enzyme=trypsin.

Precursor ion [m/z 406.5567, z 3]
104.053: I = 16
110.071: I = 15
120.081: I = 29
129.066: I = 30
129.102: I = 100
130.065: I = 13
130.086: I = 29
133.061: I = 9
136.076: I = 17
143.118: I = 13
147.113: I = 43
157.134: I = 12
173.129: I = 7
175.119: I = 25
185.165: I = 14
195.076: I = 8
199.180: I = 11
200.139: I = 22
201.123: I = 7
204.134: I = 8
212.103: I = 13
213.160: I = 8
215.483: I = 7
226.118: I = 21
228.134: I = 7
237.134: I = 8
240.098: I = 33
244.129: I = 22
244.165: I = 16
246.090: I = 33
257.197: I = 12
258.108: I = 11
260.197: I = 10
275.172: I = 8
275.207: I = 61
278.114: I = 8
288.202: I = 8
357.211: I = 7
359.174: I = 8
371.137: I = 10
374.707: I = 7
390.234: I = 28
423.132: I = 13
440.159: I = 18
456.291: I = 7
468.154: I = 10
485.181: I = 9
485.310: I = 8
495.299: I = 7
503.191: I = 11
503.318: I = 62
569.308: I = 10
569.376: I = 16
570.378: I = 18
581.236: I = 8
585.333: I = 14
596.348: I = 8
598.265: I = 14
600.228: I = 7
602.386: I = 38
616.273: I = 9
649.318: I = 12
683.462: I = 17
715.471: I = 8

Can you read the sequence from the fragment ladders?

Precursor m/z 406.5567, charge 3+, neutral mass 1216.648 Da.

y ladder (C-terminus first), start = water + proton (19.018):
y1 147.113: +128.095 = K
y2 275.207: +128.094 = K
y3 390.234: +115.027 = D
y4 503.318: +113.084 = L/I
y5 602.386: +99.068 = V
y6 715.471: +113.085 = L/I
What is left from the last y ion to MH+: 502.18 = a gap, not read here

The b-ion series, read from the N-terminus, with a start of 1.007 (one proton):
b2 258.108: +257.101 = perhaps A + W, or C(+57.02) + P, or E + Q (order unknown)
b4 503.191: +245.083 = perhaps M + N (order unknown)
b5 616.273: +113.082 = L/I

Result: <257.101><245.083>LVLDKK, incomplete where a mass is shown. I and L are not distinguished.

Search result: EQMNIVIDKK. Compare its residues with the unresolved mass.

257.101: EQ, 257.101 by calculation
245.083: MN, 245.083 by calculation
The peptide's calculated mass is 1216.649 Da.

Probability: 99%
Marked peaks: 104.05 [imm. M], 129.10 [y1-H2O], 130.09 [y1-NH3], 147.11 [y1], 240.10 [b2-H2O], 257.20 [y2-H2O], 258.11 [b2], 275.21 [y2], 357.21 [int. IDK], 359.17 [int. MNI], 371.14 [b3-H2O], 390.23 [y3], 485.18 [b4-H2O], 485.31 [y4-H2O], 503.19 [b4], 503.32 [y4], 598.27 [b5-H2O], 602.39 [y5], 616.27 [b5], 715.47 [y6]